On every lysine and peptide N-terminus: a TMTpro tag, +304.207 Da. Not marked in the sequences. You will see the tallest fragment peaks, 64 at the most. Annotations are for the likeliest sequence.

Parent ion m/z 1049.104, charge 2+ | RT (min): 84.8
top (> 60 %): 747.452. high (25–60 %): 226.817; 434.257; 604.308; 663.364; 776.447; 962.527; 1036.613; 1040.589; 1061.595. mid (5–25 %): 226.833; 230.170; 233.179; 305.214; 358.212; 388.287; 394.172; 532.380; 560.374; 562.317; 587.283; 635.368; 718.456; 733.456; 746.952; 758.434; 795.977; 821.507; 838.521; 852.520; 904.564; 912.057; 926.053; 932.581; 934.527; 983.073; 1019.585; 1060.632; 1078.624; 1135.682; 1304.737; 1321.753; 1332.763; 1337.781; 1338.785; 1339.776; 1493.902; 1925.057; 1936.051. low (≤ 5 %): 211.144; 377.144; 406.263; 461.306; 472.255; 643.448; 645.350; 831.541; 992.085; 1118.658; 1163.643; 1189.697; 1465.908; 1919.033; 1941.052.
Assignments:
ion	m/z
PL internal	211.144
cleaved tag	305.214
PLF internal	358.212
y3-NH3	377.144
y3	394.172
a1	406.263
b1	434.257
PLFN internal	472.255
VK internal	532.380
b2	562.317
y5-NH3	587.283
y5	604.308
a3	635.368
KPL internal	643.448
b3-H2O	645.350
b3	663.364
WVK internal	718.456
b7++	747.452
b4-H2O	758.434
b4	776.447
b8++	795.977
LWVK internal	831.541
b9++	852.520
b10++	926.053
a5	934.527
b5	962.527
b11++	983.073
y6-NH3	1019.585
y6	1036.613
parent-NH3++	1040.589
b6	1061.595
y7-NH3	1118.658
y7	1135.682
y8-NH3	1304.737
y8	1321.753
a7	1465.908
b7	1493.902
Peptide call: EQTLWVKPLFNN
Reliability: 99%
Modified residues: only the fixed ones
Monoisotopic mass: 2096.1916 Da
Backbone bonds with an ion: 11 of 11
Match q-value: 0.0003
Taxon: Bdellovibrio bacteriovorus
Precursor neutral mass: 2096.193 Da
Order taken from the database: none

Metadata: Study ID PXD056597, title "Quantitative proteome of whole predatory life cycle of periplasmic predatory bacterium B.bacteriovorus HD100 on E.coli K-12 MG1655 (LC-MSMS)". The sample analysed here came from Bdellovibrio bacteriovorus HD100. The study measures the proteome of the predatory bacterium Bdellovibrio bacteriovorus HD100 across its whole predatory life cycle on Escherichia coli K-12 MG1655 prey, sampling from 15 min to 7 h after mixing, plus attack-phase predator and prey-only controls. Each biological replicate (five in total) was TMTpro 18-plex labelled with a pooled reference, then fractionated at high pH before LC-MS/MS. Sample details: strain: HD100 and K-12 MG1655; material: cell pellet; genotype: wild type; medium: Ca/HEPES buffer. Digestion: trypsin. Tandem mass spectra were obtained on Orbitrap Fusion Lumos.